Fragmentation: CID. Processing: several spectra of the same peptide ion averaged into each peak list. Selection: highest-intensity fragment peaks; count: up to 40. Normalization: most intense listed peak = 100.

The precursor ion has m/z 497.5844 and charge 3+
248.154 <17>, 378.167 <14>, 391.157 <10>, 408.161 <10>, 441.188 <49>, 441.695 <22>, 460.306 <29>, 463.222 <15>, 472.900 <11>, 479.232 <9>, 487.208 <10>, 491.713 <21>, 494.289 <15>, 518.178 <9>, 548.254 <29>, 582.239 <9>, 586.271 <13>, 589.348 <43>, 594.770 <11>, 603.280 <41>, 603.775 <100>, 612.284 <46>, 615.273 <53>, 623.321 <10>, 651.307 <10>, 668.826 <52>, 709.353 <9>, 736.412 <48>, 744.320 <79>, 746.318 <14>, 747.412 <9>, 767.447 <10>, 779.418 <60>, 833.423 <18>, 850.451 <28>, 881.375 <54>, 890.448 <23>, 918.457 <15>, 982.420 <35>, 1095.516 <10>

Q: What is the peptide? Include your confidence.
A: GPIQLTHEYNYR (0.99)

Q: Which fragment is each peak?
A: y4 615.273; y5 744.320; y6 881.375; y6++ 441.188; y7 982.420; y7++ 491.713; y8 1095.516; y8++ 548.254; y9++ 612.284; y10++ 668.826; b7 747.412; y9-H2O++ 603.280; y9-NH3++ 603.775; y6++ M+1 441.695

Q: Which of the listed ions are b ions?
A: b7.

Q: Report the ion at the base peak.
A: Peak m/z 603.775 -> y9-NH3++: the last 9 residues (QLTHEYNYR), charge 2+ after loss of ammonia.